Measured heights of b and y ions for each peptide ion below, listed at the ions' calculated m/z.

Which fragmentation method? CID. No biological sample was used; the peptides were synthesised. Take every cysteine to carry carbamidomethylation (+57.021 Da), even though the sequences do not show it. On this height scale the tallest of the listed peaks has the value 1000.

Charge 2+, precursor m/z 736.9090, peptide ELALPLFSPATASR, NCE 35
1046.56=1000 (y10)
523.79=233 (y10 2+)
524.31=233 (b5)
689.36=158 (y7)
427.26=131 (b4)
314.17=126 (b3)
836.43=94 (y8)
602.33=88 (y6)
784.46=58 (b7)
580.33=49 (y11 2+)
871.49=35 (b8)
243.13=28 (b2)
637.39=26 (b6)
1159.65=23 (y11)
949.51=22 (y9)
1230.68=15 (y12)
615.85=9 (y12 2+)
672.39=7 (y13 2+)
333.19=6 (y3)
434.24=5 (y4)
262.15=5 (y2)
1140.63=5 (b11)
1039.58=3 (b10)
1211.67=3 (b12)
1298.70=2 (b13)
505.27=2 (y5)
345.18=1 (y7 2+)
968.55=1 (b9)
475.26=1 (y9 2+)
1343.77=1 (y13)

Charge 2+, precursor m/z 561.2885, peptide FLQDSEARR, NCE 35
618.33=1000 (y5)
309.67=958 (y5 2+)
504.25=562 (b4)
947.46=385 (b8)
402.26=359 (y3)
175.12=212 (y1)
261.16=173 (b2)
487.75=168 (y8 2+)
431.21=162 (y7 2+)
389.22=106 (b3)
733.36=81 (y6)
367.18=77 (y6 2+)
531.30=71 (y4)
861.42=54 (y7)
720.32=46 (b6)
331.22=26 (y2)
591.28=16 (b5)
974.50=13 (y8)
791.36=9 (b7)
474.23=9 (b8 2+)

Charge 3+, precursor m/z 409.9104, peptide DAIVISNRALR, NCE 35
464.79=1000 (y8 2+)
521.33=413 (y9 2+)
300.16=140 (b3)
187.07=90 (b2)
358.71=89 (y6 2+)
359.24=89 (y3)
399.22=71 (b4)
415.25=51 (y7 2+)
175.12=20 (y1)
315.20=17 (y5 2+)
512.31=11 (b5)
435.25=7 (b8 2+)
288.20=6 (y2)
470.76=4 (b9 2+)
599.34=4 (b6)
556.85=3 (y10 2+)
515.34=2 (y4)
258.17=2 (y4 2+)
713.38=1 (b7)
716.42=1 (y6)
869.48=1 (b8)
629.38=1 (y5)
180.12=1 (y3 2+)

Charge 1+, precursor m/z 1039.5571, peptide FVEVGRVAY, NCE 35
664.38=1000 (y6)
688.38=501 (b6)
858.48=424 (b8)
787.45=137 (b7)
376.19=81 (b3)
793.42=71 (y7)
475.26=63 (b4)
565.31=62 (y5)
892.49=37 (y8)
352.19=33 (y3)
508.29=30 (y4)
532.28=27 (b5)

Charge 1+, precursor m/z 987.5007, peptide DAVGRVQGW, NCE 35
872.47=1000 (y8)
801.44=143 (y7)
499.26=39 (b5)
783.41=34 (b8)
702.37=15 (y6)
726.39=14 (b7)
598.33=9 (b6)
645.35=7 (y5)
489.25=5 (y4)
390.18=5 (y3)
343.16=4 (b4)
286.14=2 (b3)

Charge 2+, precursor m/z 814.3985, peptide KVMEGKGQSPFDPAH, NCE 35
324.17=1000 (y3)
750.35=481 (y14 2+)
683.31=418 (y6)
673.37=364 (b6)
736.86=349 (b14 2+)
700.82=349 (y13 2+)
770.35=337 (y7)
652.82=123 (b12 2+)
488.25=102 (b4)
439.19=74 (y4)
545.28=59 (b5)
730.39=49 (b7)
570.78=42 (y11 2+)
359.21=28 (b3)
586.26=27 (y5)
595.31=22 (b11 2+)
635.30=21 (y12 2+)
429.73=14 (b8 2+)
473.24=7 (b9 2+)
542.26=3 (y10 2+)
227.11=3 (y2)
478.22=1 (y9 2+)

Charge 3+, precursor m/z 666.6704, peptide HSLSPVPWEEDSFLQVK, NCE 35
689.34=1000 (y11 2+)
621.34=737 (b6)
926.45=484 (b16 2+)
812.89=366 (b14 2+)
876.92=332 (b15 2+)
965.49=127 (y8)
487.32=120 (y4)
517.26=110 (b9 2+)
836.45=103 (y7)
374.24=97 (y3)
581.78=96 (b10 2+)
634.39=82 (y5)
721.42=71 (y6)
682.81=68 (b12 2+)
1094.54=50 (y9)
639.29=48 (b11 2+)
246.18=46 (y2)
904.47=44 (b8)
359.70=28 (b7 2+)
452.74=25 (b8 2+)
1033.51=24 (b9)
425.21=18 (b4)
1377.67=17 (y11)
738.87=15 (y12 2+)
787.40=14 (y13 2+)
547.77=13 (y9 2+)
261.64=12 (b5 2+)
1280.62=12 (y10)
483.25=10 (y8 2+)
311.17=8 (b6 2+)
338.18=8 (b3)
718.39=7 (b7)
522.27=7 (b5)
887.46=4 (y15 2+)
361.22=4 (y6 2+)
244.17=3 (y4 2+)
225.10=3 (b2)
1511.68=2 (b13)
1162.55=2 (b10)
1364.61=1 (b12)
213.11=1 (b4 2+)
1277.58=1 (b11)
1624.76=1 (b14)
1660.82=1 (y14)

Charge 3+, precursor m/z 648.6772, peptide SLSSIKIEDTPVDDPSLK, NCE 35
872.45=1000 (y16 2+)
435.73=819 (y8 2+)
870.46=341 (y8)
1074.57=301 (b10)
537.79=285 (b10 2+)
444.28=229 (y4)
674.34=158 (y6)
773.40=97 (y7)
828.94=92 (y15 2+)
750.88=72 (b14 2+)
586.31=60 (b11 2+)
486.26=53 (y9 2+)
693.36=48 (b13 2+)
858.49=48 (b8)
635.85=47 (b12 2+)
559.31=46 (y5)
785.42=46 (y14 2+)
201.12=45 (b2)
973.52=40 (b9)
729.45=34 (b7)
728.88=26 (y13 2+)
616.37=21 (b6)
488.27=16 (b5)
288.16=14 (b3)
487.26=14 (b9 2+)
664.83=14 (y12 2+)
1086.53=13 (y10)
543.77=12 (y10 2+)
971.50=10 (y9)
608.29=10 (y11 2+)
375.19=6 (b4)
429.75=5 (b8 2+)
842.92=5 (b16 2+)
799.40=4 (b15 2+)
280.16=4 (y5 2+)
260.20=4 (y2)
387.21=4 (y7 2+)
347.23=2 (y3)
337.67=1 (y6 2+)
1215.57=1 (y11)
222.64=1 (y4 2+)
365.23=1 (b7 2+)
1328.66=1 (y12)

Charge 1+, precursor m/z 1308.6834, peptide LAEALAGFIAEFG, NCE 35
1233.65=1000 (b12)
1086.58=321 (b11)
886.50=182 (b9)
773.42=131 (b8)
957.54=123 (b10)
811.40=31 (y8)
1124.56=26 (y11)
1195.60=21 (y12)
924.48=15 (y9)
498.29=15 (b5)
740.36=13 (y7)
423.19=9 (y4)
626.35=8 (b7)
995.52=8 (y10)
683.34=6 (y6)
569.33=4 (b6)
536.27=2 (y5)
385.21=2 (b4)